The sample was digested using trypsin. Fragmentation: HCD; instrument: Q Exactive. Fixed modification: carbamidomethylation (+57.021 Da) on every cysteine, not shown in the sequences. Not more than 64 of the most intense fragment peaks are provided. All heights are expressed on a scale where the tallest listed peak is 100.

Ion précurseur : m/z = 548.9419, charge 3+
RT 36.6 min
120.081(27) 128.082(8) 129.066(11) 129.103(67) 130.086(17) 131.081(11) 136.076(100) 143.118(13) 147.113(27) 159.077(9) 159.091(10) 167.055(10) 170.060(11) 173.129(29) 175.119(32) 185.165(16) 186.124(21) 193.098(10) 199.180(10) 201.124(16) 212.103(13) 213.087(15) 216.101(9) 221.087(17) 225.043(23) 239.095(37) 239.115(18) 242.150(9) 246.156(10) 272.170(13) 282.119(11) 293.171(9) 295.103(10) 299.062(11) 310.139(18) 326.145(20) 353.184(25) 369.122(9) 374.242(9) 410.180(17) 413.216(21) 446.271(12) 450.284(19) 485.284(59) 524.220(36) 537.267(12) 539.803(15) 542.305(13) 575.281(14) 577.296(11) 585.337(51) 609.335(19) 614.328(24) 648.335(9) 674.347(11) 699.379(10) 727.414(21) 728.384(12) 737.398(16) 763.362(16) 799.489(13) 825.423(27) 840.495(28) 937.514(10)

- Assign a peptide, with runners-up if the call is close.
  GSHQNPPDLNPNNLK
Reliability: secure
Not ruled out: none in contention

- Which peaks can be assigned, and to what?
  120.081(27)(unassigned) 128.082(8)(unassigned) 129.066(11)(unassigned) 129.103(67)(y(1)-H2O) 130.086(17)(y(1)-NH3) 131.081(11)(unassigned) 136.076(100)(unassigned) 143.118(13)(unassigned) 147.113(27)(y(1)) 159.077(9)(unassigned) 159.091(10)(unassigned) 167.055(10)(unassigned) 170.060(11)(unassigned) 173.129(29)(unassigned) 175.119(32)(unassigned) 185.165(16)(unassigned) 186.124(21)(unassigned) 193.098(10)(unassigned) 199.180(10)(unassigned) 201.124(16)(unassigned) 212.103(13)(unassigned) 213.087(15)(unassigned) 216.101(9)(unassigned) 221.087(17)(unassigned) 225.043(23)(unassigned) 239.095(37)(unassigned) 239.115(18)(unassigned) 242.150(9)(unassigned) 246.156(10)(unassigned) 272.170(13)(unassigned) 282.119(11)(b(3)) 293.171(9)(y(5)++) 295.103(10)(unassigned) 299.062(11)(unassigned) 310.139(18)(unassigned) 326.145(20)(unassigned) 353.184(25)(unassigned) 369.122(9)(unassigned) 374.242(9)(y(3)) 410.180(17)(b(4)) 413.216(21)(unassigned) 446.271(12)(unassigned) 450.284(19)(unassigned) 485.284(59)(unassigned) 524.220(36)(b(5)) 537.267(12)(unassigned) 539.803(15)(unassigned) 542.305(13)(unassigned) 575.281(14)(unassigned) 577.296(11)(unassigned) 585.337(51)(y(5)) 609.335(19)(unassigned) 614.328(24)(unassigned) 648.335(9)(unassigned) 674.347(11)(unassigned) 699.379(10)(y(6)) 727.414(21)(unassigned) 728.384(12)(unassigned) 737.398(16)(unassigned) 763.362(16)(unassigned) 799.489(13)(unassigned) 825.423(27)(unassigned) 840.495(28)(unassigned) 937.514(10)(unassigned)